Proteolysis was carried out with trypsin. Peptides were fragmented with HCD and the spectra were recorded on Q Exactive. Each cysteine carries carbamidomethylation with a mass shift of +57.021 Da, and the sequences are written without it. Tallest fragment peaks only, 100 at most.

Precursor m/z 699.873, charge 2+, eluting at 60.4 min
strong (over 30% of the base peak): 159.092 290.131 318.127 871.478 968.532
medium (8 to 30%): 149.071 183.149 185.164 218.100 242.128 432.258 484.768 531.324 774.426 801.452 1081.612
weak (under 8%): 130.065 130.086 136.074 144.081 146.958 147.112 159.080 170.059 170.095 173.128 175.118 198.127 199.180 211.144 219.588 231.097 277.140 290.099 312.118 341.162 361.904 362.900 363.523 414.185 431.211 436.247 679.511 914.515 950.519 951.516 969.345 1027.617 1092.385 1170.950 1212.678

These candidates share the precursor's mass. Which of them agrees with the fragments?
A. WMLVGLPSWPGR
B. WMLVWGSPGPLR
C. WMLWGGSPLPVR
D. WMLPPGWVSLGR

The answer is D, WMLPPGWVSLGR. Compare the matched b and y ions: 7 for A, 7 for B, 7 for C and 11 for D.

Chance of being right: 99%
Labelled peaks:
  159.09 imm. W
  175.12 y1
  183.15 internal LP-CO
  211.14 internal LP
  290.13 a2
  318.13 b2
  341.16 internal PGW
  431.21 b3
  432.26 y4
  436.25 y8^2
  484.77 y9^2
  531.32 y5
  774.43 y7
  871.48 y8
  950.52 y9-H2O
  951.52 y9-H2O iso1
  968.53 y9
  1081.61 y10